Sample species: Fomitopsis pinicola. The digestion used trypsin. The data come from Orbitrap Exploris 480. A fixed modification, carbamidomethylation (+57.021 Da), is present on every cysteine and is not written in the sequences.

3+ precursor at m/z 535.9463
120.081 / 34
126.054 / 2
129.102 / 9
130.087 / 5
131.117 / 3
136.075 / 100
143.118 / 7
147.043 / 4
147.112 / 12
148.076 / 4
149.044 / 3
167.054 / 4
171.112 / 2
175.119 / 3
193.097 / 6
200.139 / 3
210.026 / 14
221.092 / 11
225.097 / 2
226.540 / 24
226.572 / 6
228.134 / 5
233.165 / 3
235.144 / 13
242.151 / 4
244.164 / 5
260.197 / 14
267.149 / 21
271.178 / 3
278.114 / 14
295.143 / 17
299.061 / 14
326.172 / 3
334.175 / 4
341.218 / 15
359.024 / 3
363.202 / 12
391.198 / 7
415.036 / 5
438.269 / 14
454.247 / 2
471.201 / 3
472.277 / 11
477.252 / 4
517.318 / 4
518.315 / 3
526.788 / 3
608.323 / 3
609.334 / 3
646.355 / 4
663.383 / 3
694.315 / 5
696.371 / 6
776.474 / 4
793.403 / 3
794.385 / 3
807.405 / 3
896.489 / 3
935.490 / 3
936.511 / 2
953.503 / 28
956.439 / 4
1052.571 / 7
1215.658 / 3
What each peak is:
y1 +K	147.112
y2 +I	260.197
y4 +PD	472.277
y5 +H	609.334
y6 +S	696.371
y8 +SL	896.489
y9 +G	953.503
y9(2+)	477.252
y10 +V	1052.571
y10(2+)	526.788
y11(2+) +Y	608.323
b2 +YG	221.092
b3 +G	278.114
b4 +I	391.198
y1-H2O	129.102
y1-NH3	130.087
y9-H2O	935.490
a2	193.097
a4	363.202
internal GI-CO	143.118
internal GI	171.112
internal SH	225.097
internal GGI	228.134
internal PDI	326.172
internal GIY	334.175
immonium Y	136.075
Suggested sequence: YGGIYVGSLSHPDIK
Certainty: confident
Modified residues: none; Formula: C74H112N18O22; Precursor mass error: -1.7 ppm; Share of listed intensity explained: 52%; Backbone bonds with an ion: 11 of 14; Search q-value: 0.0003; Source protein: Pyruvate decarboxylase (FOMPIDRAFT_1025354, S8DTF3); Protein positions: 279-293; Measured neutral mass: 1604.817 Da; Order not shown by the fragments: Y1-G2, S8-L9, P12-D13